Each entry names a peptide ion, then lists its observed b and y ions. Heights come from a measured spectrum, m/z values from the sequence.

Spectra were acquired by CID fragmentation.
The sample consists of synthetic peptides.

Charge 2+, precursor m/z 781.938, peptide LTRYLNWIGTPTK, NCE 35
248.1605 4 y2
345.2133 44 y3
371.2401 7 b3
381.2189 1 b6++
446.2609 5 y4
474.2585 1 b7++
503.2824 24 y5
515.2900 1 y9++
530.8005 2 b8++
534.3035 5 b4
559.3113 3 b9++
609.8351 2 b10++
616.3665 20 y6
647.3875 12 b5
658.3615 4 b11++
674.8723 12 y11++
708.8853 7 b12++
725.3961 7 y12++
761.4304 19 b6
802.4457 9 y7
916.4887 11 y8
947.5098 29 b7
1029.5728 6 y9
1060.5939 78 b8
1117.6152 18 b9
1192.6361 11 y10
1218.6630 100 b10
1348.7372 1 y11
1416.7634 11 b12
1449.7849 1 y12

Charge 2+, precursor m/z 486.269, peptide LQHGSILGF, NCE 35
166.0863 29 y1
223.1077 63 y2
242.1499 1 b2
262.1348 1 b5++
318.6768 2 b6++
336.1918 19 y3
375.2189 4 b7++
379.2088 4 b3
403.7296 11 b8++
429.7271 1 y8++
436.2303 2 b4
449.2758 4 y4
523.2623 5 b5
536.3079 1 y5
593.3293 2 y6
636.3464 38 b6
730.3882 2 y7
749.4304 100 b7
806.4519 34 b8
858.4468 1 y8

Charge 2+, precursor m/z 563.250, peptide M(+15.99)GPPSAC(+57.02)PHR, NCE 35
175.1190 3 y1
205.0641 1 b2
302.1169 4 b3
312.1779 1 y2
364.1689 1 y6++
399.1697 2 b4
409.2306 23 y3
412.6952 2 y7++
461.2216 100 y8++
486.2017 5 b5
489.7323 4 y9++
557.2388 7 b6
569.2613 4 y4
640.2984 8 y5
717.2695 8 b7
727.3304 4 y6
824.3832 11 y7
921.4360 6 y8
951.3812 6 b9
978.4574 3 y9